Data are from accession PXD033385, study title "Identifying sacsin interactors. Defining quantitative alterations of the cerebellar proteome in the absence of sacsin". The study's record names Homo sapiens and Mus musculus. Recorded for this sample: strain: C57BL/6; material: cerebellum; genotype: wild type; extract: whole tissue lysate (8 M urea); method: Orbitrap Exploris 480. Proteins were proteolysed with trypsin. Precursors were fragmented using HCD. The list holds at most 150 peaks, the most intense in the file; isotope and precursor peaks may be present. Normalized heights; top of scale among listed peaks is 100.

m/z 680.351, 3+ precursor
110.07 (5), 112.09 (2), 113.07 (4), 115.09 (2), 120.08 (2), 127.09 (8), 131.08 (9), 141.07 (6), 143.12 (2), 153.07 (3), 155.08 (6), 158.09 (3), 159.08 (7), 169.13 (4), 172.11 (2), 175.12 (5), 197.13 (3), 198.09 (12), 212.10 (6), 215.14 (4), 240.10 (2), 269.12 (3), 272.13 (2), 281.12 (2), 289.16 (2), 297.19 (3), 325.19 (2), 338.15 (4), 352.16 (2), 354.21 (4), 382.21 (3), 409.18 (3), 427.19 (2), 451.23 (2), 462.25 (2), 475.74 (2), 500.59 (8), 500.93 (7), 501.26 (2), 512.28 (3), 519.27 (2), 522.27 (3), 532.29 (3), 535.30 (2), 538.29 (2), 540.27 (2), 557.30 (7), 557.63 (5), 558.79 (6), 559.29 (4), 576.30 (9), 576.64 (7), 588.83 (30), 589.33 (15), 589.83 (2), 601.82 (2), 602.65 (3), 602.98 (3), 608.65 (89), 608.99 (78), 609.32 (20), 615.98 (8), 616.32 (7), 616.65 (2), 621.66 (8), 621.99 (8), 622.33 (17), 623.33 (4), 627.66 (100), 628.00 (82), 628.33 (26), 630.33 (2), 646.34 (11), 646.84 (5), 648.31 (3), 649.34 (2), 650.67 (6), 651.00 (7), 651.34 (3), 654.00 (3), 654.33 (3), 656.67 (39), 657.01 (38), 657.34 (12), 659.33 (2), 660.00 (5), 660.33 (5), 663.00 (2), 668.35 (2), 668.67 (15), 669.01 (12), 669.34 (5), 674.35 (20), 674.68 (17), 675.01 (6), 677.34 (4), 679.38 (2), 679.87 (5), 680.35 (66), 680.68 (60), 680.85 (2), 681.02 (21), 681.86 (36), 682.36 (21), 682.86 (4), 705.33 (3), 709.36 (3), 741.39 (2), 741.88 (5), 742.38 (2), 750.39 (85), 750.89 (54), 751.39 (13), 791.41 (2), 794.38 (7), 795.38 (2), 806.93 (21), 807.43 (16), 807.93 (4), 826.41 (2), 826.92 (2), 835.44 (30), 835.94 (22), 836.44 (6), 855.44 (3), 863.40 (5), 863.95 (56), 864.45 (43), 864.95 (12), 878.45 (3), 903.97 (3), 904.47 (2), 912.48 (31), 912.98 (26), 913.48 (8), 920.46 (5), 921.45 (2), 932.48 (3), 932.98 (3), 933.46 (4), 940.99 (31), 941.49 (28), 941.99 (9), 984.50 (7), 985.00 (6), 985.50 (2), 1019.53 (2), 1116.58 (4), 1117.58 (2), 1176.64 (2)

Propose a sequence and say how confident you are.
- ASGPGGLHADLLRGDSFVGGR: 99%

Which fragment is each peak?
110.07 (imm. H), 112.09 (imm. R-NH3), 120.08 (imm. F), 127.09 (internal GP-CO), 131.08 (a2), 141.07 (b2-H2O), 155.08 (internal GP), 158.09 (y1-NH3), 159.08 (b2), 175.12 (y1), 198.09 (b3-H2O), 212.10 (internal GPG), 269.12 (internal GPGG), 272.13 (y3-NH3), 289.16 (y3), 325.19 (internal PGGL), 352.16 (b5-H2O), 409.18 (b6-H2O), 427.19 (b6), 462.25 (internal PGGLH), 475.74 (y9++), 512.28 (a7), 522.27 (b7-H2O), 532.29 (y10++), 535.30 (y5), 540.27 (b7), 588.83 (y11++), 589.33 (y11++ 13C), 589.83 (y11++ 13C2), 608.65 (y18+++), 608.99 (y18+++ 13C), 609.32 (y18+++ 13C2), 622.33 (y6), 623.33 (y6 13C), 627.66 (y19+++), 628.00 (y19+++ 13C), 628.33 (y19+++ 13C2), 646.34 (y12++), 646.84 (y12++ 13C), 649.34 (a8), 656.67 (y20+++), 657.01 (y20+++ 13C), 657.34 (y20+++ 13C2), 674.35 (precursor-H2O+++), 674.68 (precursor-H2O+++ 13C), 675.01 (precursor-H2O+++ 13C2), 677.34 (b8), 680.35 (precursor+++), 680.68 (precursor+++ 13C), 681.02 (precursor+++ 13C2), 709.36 (b15++), 741.39 (y14-H2O++), 741.88 (y14-NH3++), 742.38 (y14-NH3++ 13C), 750.39 (y14++), 750.89 (y14++ 13C), 751.39 (y14++ 13C2), 794.38 (y8), 795.38 (y8 13C), 806.93 (y15++), 807.43 (y15++ 13C), 807.93 (y15++ 13C2), 826.41 (b17++), 826.92 (y16-NH3++), 835.44 (y16++), 835.94 (y16++ 13C), 836.44 (y16++ 13C2), 855.44 (y17-NH3++), 863.40 (b10), 863.95 (y17++), 864.45 (y17++ 13C), 864.95 (y17++ 13C2), 903.97 (y18-NH3++), 904.47 (y18-NH3++ 13C), 912.48 (y18++), 912.98 (y18++ 13C), 913.48 (y18++ 13C2), 940.99 (y19++), 941.49 (y19++ 13C), 941.99 (y19++ 13C2), 984.50 (y20++), 985.00 (y20++ 13C), 985.50 (y20++ 13C2), 1176.64 (y11)